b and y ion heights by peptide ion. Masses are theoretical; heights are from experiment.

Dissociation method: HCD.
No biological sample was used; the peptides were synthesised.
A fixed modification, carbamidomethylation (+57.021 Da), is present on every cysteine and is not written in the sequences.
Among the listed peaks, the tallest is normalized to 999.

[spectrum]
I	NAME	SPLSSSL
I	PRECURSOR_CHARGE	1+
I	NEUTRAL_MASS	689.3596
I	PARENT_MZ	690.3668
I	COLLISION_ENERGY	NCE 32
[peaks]
185.092 709 b(2)+
219.134 180 y(2)+
298.176 999 b(3)+
385.208 859 b(4)+
472.240 150 b(5)+
559.272 140 b(6)+
603.335 190 y(6)+

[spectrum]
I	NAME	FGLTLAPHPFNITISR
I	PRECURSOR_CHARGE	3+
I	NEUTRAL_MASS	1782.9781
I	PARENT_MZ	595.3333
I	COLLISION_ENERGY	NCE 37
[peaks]
175.119 50 y(1)+
205.097 230 b(2)+
262.151 20 y(2)+
318.181 30 b(3)+
375.235 20 y(3)+
419.229 30 b(4)+
474.269 80 y(8)++
476.283 70 y(4)+
542.799 110 y(9)++
589.367 40 y(5)+
591.325 90 y(10)++
626.844 50 y(11)++
683.385 20 y(12)++
703.410 100 y(6)+
733.909 50 y(13)++
818.962 20 y(15)++
850.478 100 y(7)+
947.531 999 y(8)+
1084.590 80 y(9)+
1181.643 220 y(10)+
1252.680 40 y(11)+

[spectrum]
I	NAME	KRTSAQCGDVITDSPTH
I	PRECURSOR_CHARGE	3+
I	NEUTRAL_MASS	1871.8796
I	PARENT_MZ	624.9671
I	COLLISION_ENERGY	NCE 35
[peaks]
129.066 10 y(2)++
156.077 460 y(1)+
257.124 90 y(2)+
272.664 20 b(5)++
285.203 20 b(2)+
329.146 20 y(6)++
336.693 40 b(6)++
354.177 450 y(3)+
385.688 30 y(7)++
416.708 60 b(7)++
441.209 350 y(4)+
445.219 40 b(8)++
473.283 10 b(4)+
502.733 999 b(9)++
521.246 10 y(10)++
544.320 80 b(5)+
552.267 260 b(10)++
556.236 210 y(5)+
608.809 60 b(11)++
657.284 679 y(6)+
672.379 220 b(6)+
716.846 20 b(13)++
760.362 10 b(14)++
770.368 410 y(7)+
869.436 100 y(8)+
889.431 40 b(8)+
984.463 40 y(9)+
1004.458 350 b(9)+
1041.485 70 y(10)+
1103.526 120 b(10)+
1201.515 20 y(11)+
1216.610 20 b(11)+

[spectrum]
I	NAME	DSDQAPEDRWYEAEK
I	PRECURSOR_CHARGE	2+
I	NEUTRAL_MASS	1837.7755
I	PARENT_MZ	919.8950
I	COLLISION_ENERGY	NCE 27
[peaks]
147.113 263 y(1)+
276.155 193 y(2)+
318.093 53 b(3)+
347.193 403 y(3)+
446.152 210 b(4)+
476.235 158 y(4)+
517.189 508 b(5)+
639.298 88 y(5)+
661.804 315 y(10)++
697.323 193 y(11)++
746.802 88 b(12)++
761.352 964 y(12)++
782.321 140 b(13)++
818.866 175 y(13)++
825.378 35 y(6)+
846.842 158 b(14)++
858.311 70 b(8)+
862.382 999 y(14)++
981.479 350 y(7)+
1014.412 53 b(9)+
1096.506 70 y(8)+
1200.492 70 b(10)+
1322.601 543 y(10)+
1363.555 88 b(11)+
1393.638 88 y(11)+
1492.598 175 b(12)+
1563.635 123 b(13)+
1692.677 88 b(14)+

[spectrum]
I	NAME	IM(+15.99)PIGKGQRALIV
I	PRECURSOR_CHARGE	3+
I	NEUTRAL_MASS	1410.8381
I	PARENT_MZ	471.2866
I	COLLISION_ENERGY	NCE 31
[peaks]
118.086 140 y(1)+
231.170 80 y(2)+
261.127 270 b(2)+
358.180 30 b(3)+
442.787 20 y(8)++
471.298 160 y(9)++
527.840 130 y(10)++
534.803 70 b(10)++
571.393 20 y(5)+
576.367 999 y(11)++
591.345 100 b(11)++
647.887 10 b(12)++
649.884 120 y(12)++
699.451 40 y(6)+
756.473 270 y(7)+
884.568 60 y(8)+
941.589 519 y(9)+
1054.673 70 y(10)+

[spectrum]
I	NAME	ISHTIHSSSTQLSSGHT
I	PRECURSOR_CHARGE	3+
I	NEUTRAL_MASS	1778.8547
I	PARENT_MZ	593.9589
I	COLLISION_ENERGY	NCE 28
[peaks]
120.066 40 y(1)+
201.123 190 b(2)+
244.609 20 y(5)++
257.124 160 y(2)+
301.151 40 y(6)++
314.146 120 y(3)+
338.182 140 b(3)+
345.190 290 b(6)++
365.180 60 y(7)++
388.706 270 b(7)++
401.178 250 y(4)+
415.704 70 y(8)++
432.222 260 b(8)++
439.230 110 b(4)+
475.738 170 b(9)++
488.210 999 y(5)+
502.736 20 y(10)++
526.262 170 b(10)++
546.252 20 y(11)++
552.314 80 b(5)+
590.291 819 b(11)++
601.294 889 y(6)+
614.781 160 y(12)++
646.833 280 b(12)++
671.323 70 y(13)++
689.373 120 b(6)+
690.349 100 b(13)++
721.847 270 y(14)++
729.353 260 y(7)+
762.376 60 b(15)++
776.405 40 b(7)+
790.377 280 y(15)++
830.400 200 y(8)+
833.893 380 y(16)++
863.437 50 b(8)+
917.432 180 y(9)+
950.469 60 b(9)+
1004.464 120 y(10)+
1051.517 50 b(10)+
1091.496 150 y(11)+
1179.575 50 b(11)+
1228.555 40 y(12)+
1341.639 20 y(13)+

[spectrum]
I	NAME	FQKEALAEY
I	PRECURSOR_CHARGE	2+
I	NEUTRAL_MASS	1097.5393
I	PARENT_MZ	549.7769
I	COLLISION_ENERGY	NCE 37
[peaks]
182.081 999 y(1)+
276.134 270 b(2)+
311.124 40 y(2)+
359.200 20 b(6)++
382.161 10 y(3)+
404.229 40 b(3)+
533.272 140 b(4)+
604.309 220 b(5)+
717.393 120 b(6)+
788.430 100 b(7)+
823.420 90 y(7)+
917.473 20 b(8)+

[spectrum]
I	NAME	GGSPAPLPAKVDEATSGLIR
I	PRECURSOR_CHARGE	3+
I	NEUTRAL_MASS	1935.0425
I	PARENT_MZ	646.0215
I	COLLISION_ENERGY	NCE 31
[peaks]
175.119 30 y(1)+
202.082 30 b(3)+
288.203 20 y(2)+
299.135 20 b(4)+
370.172 80 b(5)+
458.309 50 y(4)+
545.341 100 y(5)+
580.309 20 b(7)+
594.833 80 y(11)++
630.351 30 y(12)++
645.838 40 b(14)++
678.878 999 y(13)++
717.425 90 y(7)+
735.420 90 y(14)++
783.946 549 y(15)++
819.465 160 y(16)++
846.468 80 y(8)+
867.991 120 y(17)++
961.495 160 y(9)+
1060.563 130 y(10)+
1188.658 40 y(11)+
1259.695 20 y(12)+
1356.748 100 y(13)+

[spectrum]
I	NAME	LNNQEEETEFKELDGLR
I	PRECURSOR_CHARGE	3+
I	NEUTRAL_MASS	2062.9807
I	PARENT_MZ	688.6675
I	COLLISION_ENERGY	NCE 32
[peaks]
175.119 200 y(1)+
228.134 559 b(2)+
288.203 40 y(2)+
342.177 120 b(3)+
345.224 999 y(3)+
415.740 110 y(7)++
460.251 290 y(4)+
470.236 40 b(4)+
489.274 220 y(8)++
553.796 60 y(9)++
573.336 430 y(5)+
599.278 20 b(5)+
604.320 300 y(10)++
668.841 220 y(11)++
702.378 749 y(6)+
733.362 470 y(12)++
797.883 639 y(13)++
802.876 50 b(13)++
830.473 380 y(7)+
857.364 20 b(7)+
861.913 220 y(14)++
918.934 450 y(15)++
975.956 250 y(16)++
977.541 390 y(8)+
1106.584 190 y(9)+
1207.632 220 y(10)+
1336.674 120 y(11)+
1465.717 110 y(12)+
1594.760 100 y(13)+

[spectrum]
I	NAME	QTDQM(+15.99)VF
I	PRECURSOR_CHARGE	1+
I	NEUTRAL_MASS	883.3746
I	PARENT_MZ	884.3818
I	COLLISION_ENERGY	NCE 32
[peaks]
230.114 146 b(2)+
345.140 999 b(3)+
412.190 270 y(3)+
473.199 479 b(4)+
540.249 104 y(4)+
620.234 395 b(5)+
719.303 187 b(6)+

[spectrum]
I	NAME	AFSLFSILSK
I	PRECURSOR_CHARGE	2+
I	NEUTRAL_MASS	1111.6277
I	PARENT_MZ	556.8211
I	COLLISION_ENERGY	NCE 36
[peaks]
147.113 190 y(1)+
219.113 599 b(2)+
234.145 529 y(2)+
306.145 380 b(3)+
347.229 619 y(3)+
460.313 160 y(4)+
547.345 470 y(5)+
694.413 999 y(6)+
807.497 210 y(7)+
894.529 679 y(8)+
1041.598 10 y(9)+

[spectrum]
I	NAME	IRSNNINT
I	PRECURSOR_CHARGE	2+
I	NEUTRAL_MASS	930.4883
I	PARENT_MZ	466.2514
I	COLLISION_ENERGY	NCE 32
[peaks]
120.066 110 y(1)+
234.108 80 y(2)+
270.192 40 b(2)+
293.159 90 b(5)++
471.267 100 b(4)+
585.310 999 b(5)+
698.394 290 b(6)+
812.437 120 b(7)+

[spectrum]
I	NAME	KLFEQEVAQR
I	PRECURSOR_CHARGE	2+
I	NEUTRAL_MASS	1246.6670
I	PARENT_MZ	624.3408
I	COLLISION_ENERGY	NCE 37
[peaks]
175.119 180 y(1)+
242.186 90 b(2)+
303.178 40 y(2)+
374.215 130 y(3)+
389.255 40 b(3)+
473.283 210 y(4)+
518.297 20 b(4)+
602.326 170 y(5)+
730.384 370 y(6)+
775.398 20 b(6)+
859.427 410 y(7)+
874.467 10 b(7)+
945.504 10 b(8)+
1006.495 999 y(8)+
1119.579 460 y(9)+